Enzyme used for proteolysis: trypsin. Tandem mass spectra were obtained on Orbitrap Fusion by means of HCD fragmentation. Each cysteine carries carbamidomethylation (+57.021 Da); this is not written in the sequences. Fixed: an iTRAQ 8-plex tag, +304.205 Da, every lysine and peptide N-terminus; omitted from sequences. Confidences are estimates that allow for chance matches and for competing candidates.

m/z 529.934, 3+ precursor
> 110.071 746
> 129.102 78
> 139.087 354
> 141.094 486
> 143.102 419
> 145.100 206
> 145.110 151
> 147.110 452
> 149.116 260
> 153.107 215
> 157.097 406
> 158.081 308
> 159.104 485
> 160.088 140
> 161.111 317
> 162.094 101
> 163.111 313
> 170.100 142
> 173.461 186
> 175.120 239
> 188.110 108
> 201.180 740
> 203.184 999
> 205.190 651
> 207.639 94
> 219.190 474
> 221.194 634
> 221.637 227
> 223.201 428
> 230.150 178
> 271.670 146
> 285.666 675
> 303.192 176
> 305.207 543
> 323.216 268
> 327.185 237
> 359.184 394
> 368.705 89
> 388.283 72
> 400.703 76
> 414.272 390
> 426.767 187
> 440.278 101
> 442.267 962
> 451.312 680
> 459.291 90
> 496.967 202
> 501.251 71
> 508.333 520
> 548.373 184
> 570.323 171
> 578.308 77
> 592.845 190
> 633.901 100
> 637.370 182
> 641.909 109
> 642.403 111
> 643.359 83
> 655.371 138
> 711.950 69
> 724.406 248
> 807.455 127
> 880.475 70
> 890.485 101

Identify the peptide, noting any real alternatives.
HQM[Oxidation]M[Oxidation]SEGK - 99%

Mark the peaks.
110.071,immonium H
221.637,b1++
285.666,b2++
305.207,cleaved tag
359.184,b3++
414.272,a1
442.267,b1
451.312,y1
508.333,y2
570.323,b2
637.370,y3
724.406,y4